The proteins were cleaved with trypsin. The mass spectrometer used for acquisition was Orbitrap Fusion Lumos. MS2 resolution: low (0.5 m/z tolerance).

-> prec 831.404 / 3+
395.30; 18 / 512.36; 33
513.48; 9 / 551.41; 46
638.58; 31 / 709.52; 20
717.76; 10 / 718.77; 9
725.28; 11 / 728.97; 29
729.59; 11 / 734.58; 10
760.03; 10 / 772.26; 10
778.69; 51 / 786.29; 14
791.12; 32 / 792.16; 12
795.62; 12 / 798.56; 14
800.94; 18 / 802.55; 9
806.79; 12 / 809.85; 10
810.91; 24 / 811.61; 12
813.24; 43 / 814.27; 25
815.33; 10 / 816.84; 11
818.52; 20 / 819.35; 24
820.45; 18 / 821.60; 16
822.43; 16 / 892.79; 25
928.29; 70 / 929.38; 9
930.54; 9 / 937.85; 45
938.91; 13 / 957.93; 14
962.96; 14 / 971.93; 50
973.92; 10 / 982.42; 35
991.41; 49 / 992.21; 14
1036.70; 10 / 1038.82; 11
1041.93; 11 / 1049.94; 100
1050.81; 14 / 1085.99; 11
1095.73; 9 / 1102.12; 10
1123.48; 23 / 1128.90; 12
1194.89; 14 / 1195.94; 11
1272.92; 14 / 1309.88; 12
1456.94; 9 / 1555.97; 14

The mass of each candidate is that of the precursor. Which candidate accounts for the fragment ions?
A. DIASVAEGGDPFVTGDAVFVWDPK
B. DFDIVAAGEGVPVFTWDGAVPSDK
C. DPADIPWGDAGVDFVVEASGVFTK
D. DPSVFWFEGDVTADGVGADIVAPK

C.

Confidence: firm
Fragment assignments: [(395.30, "y3"), (512.36, "b5"), (513.48, "b5 iso1"), (551.41, "y5"), (638.58, "y6"), (709.52, "y7"), (728.97, "b14++"), (778.69, "b15++"), (892.79, "b17++"), (928.29, "b18++"), (971.93, "b19++"), (991.41, "y19++"), (1036.70, "y10"), (1038.82, "y20-H2O++"), (1049.94, "b21++"), (1123.48, "b22++")]